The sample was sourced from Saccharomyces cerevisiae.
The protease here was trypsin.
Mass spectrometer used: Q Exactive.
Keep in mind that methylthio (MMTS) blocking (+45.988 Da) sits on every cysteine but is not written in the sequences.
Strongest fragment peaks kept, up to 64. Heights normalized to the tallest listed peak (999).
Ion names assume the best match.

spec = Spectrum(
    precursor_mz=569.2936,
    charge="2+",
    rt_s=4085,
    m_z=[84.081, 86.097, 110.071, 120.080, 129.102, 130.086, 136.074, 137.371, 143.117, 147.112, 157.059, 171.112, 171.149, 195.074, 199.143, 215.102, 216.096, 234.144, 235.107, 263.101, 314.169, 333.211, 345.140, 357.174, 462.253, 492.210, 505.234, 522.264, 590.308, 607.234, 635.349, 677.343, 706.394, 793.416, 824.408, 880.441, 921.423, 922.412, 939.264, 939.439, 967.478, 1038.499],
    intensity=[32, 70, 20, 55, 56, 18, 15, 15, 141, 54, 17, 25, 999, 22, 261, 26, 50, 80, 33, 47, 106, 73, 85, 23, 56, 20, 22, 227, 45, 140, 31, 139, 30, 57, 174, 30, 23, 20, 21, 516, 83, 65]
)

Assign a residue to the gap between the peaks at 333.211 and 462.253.
A gap of 129.042 fits glutamate (E), residue mass 129.043.

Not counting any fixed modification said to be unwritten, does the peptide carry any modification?
No, nothing to report.

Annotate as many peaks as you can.
147.112 is y1 +K, 234.144 is y2 +S, 333.211 is y3 +V, 462.253 is y4 +E, 590.308 is y5 +Q, 677.343 is y6 +S, 824.408 is y7 +F, 939.439 is y8 +D, 1038.499 is y9 +V, 199.143 is b2 +VV, 314.169 is b3 +D, 129.102 is y1-H2O, 130.086 is y1-NH3, 921.423 is y8-H2O, 922.412 is y8-NH3, 171.149 is a2, 215.102 is int(VD), 216.096 is int(SQ), 235.107 is int(FS), 263.101 is int(DF), 345.140 is int(SQE), 357.174 is int(QEV), 492.210 is int(FSQE), 84.081 is K-NH3 immonium, 120.080 is F immonium

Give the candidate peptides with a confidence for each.
VVDFSQEVSK
Certainty: secure, 99%

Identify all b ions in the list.
b2 and b3.

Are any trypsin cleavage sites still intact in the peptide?
The peptide contains none.